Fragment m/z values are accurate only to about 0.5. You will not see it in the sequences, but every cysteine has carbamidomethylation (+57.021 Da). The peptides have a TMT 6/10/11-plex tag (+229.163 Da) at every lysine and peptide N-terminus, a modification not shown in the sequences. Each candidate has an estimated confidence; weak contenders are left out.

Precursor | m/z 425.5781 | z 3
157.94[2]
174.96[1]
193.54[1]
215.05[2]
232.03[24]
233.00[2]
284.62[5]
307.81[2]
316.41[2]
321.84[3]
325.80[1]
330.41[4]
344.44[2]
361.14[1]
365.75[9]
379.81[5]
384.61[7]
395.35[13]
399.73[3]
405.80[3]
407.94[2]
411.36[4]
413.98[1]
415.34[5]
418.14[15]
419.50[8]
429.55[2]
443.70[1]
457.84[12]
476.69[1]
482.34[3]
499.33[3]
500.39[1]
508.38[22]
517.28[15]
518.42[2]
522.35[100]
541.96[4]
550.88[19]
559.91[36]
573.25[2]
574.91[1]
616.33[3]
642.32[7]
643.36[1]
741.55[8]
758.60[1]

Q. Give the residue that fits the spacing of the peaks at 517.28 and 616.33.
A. The spacing comes out at 99.05. That corresponds to valine (V), residue mass 99.07.

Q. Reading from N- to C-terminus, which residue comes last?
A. Arginine, i.e. R.

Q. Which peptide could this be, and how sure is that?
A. RLCVVGEGR 99%

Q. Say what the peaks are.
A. {"232.03": "y2", "330.41": "b3^2", "418.14": "y4", "419.50": "parent-H2O^3", "429.55": "b5^2", "457.84": "b6^2", "482.34": "b2-NH3", "499.33": "b2", "517.28": "y5", "518.42": "y5 iso1", "522.35": "b7^2", "541.96": "b8-H2O^2", "550.88": "b8^2", "616.33": "y6", "642.32": "b3-NH3", "643.36": "b3-NH3 iso1"}

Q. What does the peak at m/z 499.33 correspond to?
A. The m/z 499.33 peak is b2, meaning the first 2 residues (RL), charge 1+.

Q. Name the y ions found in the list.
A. y2, y4, y5 and y6.

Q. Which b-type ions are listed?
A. b2, b3, b5, b6, b7 and b8.

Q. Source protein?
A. Actin-interacting protein 1 (AIP1, P46680), residues 130 to 138.